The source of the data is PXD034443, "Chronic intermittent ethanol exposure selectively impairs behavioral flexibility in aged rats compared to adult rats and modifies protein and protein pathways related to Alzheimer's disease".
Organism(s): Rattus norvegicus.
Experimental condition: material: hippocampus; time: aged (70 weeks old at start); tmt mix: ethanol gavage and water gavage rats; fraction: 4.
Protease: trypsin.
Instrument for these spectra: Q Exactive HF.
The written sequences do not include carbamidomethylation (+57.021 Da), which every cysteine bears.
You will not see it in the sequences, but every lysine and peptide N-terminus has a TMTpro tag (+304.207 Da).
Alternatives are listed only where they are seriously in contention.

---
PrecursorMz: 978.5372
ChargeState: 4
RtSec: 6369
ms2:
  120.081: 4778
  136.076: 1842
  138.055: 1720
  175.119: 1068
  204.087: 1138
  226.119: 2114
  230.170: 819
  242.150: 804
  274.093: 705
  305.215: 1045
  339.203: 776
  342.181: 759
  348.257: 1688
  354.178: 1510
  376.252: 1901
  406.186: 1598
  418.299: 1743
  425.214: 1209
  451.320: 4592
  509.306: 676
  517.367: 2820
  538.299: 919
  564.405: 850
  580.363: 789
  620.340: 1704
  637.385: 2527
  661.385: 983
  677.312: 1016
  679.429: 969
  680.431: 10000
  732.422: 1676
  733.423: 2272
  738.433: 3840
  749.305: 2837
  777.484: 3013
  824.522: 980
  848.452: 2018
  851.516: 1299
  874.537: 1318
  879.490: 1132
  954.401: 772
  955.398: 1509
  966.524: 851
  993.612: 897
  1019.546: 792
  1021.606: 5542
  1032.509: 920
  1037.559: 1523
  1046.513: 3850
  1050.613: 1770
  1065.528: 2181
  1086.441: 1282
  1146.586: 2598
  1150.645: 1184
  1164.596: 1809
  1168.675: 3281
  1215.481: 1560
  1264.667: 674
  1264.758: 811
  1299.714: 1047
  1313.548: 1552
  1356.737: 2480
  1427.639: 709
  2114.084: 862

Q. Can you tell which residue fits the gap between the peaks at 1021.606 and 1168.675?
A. The separation is 147.069, consistent with phenylalanine (F) at residue mass 147.068.

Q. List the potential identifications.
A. LVYPPFFMGLGASVYYPQQAITIAQITGEK (almost certain, 99%)

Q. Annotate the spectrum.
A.
b3 680.431
b6 1021.606
immonium F 120.081
y1 451.320
y4 738.433
b7 1168.675
b4 777.484
b2 517.367
y3 637.385
b9 1356.737
internal PQ 226.119
immonium Y 136.076
y7 1050.613
b1 418.299
internal PQQ 354.178
b5 874.537
y5 851.516
internal PQQA 425.214
b8 1299.714
tag ion 305.215
internal PPFFMG 677.312
internal PQQAI 538.299
a6 993.612
internal QI 242.150
y2 580.363
internal PPF 342.181

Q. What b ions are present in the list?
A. b1, b2, b3, b4, b5, b6, b7, b8 and b9.

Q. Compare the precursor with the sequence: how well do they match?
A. Calc. m/z 978.5383, error -1.1 ppm.

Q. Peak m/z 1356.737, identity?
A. m/z: 1356.737 | Ion: b9 | Description: the first 9 residues (LVYPPFFMG), charge 1+